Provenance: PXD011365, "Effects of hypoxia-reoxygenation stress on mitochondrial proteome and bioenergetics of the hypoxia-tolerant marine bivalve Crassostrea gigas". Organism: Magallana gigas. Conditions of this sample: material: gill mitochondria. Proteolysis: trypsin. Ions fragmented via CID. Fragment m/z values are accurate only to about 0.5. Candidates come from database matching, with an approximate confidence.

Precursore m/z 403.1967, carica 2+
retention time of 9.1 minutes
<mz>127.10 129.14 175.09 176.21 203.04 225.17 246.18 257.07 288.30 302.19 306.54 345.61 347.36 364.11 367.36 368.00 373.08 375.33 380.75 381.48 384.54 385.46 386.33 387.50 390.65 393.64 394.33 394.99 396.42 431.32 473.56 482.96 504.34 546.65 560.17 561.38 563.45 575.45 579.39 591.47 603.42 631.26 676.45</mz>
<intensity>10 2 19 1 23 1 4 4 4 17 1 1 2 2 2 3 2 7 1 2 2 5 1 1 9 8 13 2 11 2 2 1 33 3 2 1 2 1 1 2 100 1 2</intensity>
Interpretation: AMVEEAR
Confidence: 99%
Elemental formula: C32H56N10O12S
Monoisotopic mass: 804.3800 Da
Precursor mass error: -1.4 ppm
Precursor neutral mass: 804.379 Da
Assignments: 175.09 (y1+ or a2+), 203.04 (b2+), 246.18 (y2+), 302.19 (b3+), 368.00 (y6++), 375.33 (y3+), 394.33 (parent-H2O++), 504.34 (y4+), 560.17 (b5+), 603.42 (y5+)